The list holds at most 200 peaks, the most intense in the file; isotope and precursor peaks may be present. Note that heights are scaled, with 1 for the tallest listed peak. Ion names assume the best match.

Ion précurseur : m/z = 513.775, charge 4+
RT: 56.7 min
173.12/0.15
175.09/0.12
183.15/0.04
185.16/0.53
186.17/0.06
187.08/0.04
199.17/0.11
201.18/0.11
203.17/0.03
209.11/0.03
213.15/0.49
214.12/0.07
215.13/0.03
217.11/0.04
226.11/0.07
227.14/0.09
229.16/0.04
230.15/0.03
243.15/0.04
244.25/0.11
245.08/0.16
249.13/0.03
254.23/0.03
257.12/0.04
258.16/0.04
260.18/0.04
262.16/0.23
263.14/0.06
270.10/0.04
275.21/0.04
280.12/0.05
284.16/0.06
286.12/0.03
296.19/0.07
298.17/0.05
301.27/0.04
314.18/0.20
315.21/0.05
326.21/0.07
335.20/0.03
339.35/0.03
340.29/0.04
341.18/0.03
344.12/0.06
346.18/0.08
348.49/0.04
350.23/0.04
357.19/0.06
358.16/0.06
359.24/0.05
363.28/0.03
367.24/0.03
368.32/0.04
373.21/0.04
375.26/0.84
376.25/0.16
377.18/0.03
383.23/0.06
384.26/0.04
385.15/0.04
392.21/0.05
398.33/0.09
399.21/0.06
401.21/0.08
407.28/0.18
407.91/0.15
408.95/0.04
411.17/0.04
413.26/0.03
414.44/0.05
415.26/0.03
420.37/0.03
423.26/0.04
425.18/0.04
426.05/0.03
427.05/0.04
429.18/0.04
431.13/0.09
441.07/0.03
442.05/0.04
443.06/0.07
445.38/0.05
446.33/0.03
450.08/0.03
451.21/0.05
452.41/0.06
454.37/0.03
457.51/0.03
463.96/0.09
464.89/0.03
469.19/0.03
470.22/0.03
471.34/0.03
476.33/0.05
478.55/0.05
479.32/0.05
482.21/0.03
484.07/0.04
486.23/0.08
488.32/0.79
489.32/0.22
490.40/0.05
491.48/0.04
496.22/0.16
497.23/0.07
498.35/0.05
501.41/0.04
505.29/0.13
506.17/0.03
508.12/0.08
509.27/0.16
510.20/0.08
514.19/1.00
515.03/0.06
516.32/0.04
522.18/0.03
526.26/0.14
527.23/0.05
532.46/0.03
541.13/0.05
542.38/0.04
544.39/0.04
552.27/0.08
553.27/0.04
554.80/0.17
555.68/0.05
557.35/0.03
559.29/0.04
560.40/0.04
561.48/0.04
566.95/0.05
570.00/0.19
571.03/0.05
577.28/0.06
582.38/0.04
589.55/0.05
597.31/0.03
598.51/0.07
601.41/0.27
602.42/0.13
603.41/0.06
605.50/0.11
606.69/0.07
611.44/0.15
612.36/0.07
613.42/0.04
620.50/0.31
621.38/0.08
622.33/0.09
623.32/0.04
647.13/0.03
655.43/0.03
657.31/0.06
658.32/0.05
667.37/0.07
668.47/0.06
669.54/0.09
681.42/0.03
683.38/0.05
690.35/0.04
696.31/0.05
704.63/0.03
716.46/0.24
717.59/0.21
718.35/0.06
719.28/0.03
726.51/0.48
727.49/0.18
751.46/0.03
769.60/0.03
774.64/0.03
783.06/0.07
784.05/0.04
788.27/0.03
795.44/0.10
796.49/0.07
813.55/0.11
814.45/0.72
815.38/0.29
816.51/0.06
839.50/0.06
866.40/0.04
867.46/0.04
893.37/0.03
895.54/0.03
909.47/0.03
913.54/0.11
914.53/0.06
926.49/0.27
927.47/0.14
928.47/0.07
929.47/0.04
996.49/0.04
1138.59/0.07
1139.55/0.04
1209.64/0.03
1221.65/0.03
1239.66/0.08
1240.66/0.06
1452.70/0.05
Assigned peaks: y1 = 175.09; y2 = 262.16; y3 = 375.26; y4 = 488.32; y5 = 601.41; y6 = 716.46; y7 = 813.55; y7²⁺ = 407.28; b3²⁺ = 173.12; b5 = 559.29; b6 = 696.31; b7²⁺ = 398.33; b8 = 926.49; b8²⁺ = 463.96; b10 = 1138.59; b11 = 1239.66; b11²⁺ = 620.50; b13²⁺ = 726.51; b14²⁺ = 783.06; b2-H2O = 226.11; b2-NH3 = 227.14; b11-H2O²⁺ = 611.44; y2-NH3 or y4²⁺ = 245.08; b10²⁺ or y15³⁺ = 570.00; b7 or y7-H2O = 795.44; precursor-H2O⁴⁺ = 509.27; y3 iso1 = 376.25; y4 iso1 = 489.32; y5 iso1 = 602.42; b8 iso1 = 927.47; b10 iso1 = 1139.55
Best match: DKTTIHVMPDTPDILLSR - secure
Molecular formula: C89H150N24O29S; Matched intensity: 34%; Bonds covered: 13 of 17; Protein match: Nebulin (NEB, P20929); Measured neutral mass: 2051.071 Da

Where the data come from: Source organism: Homo sapiens. Cryosections lysed in SDS buffer with sonication, reduced (TCEP), alkylated (IAA), S-Trap trypsin digestion; nano-LC C18 120 min gradient, DIA acquisition on Orbitrap with iRT standards; MaxQuant library-based LFQ. Sample conditions: material: skeletal muscle biopsy; clinical group: healthy (no neuromuscular disorder); extract: whole tissue protein lysate, tryptic digest. The protein sample was treated with trypsin for digestion. Data were collected with HCD fragmentation on Orbitrap Fusion Lumos. Fragment masses are of low resolution, good to about 0.5 m/z.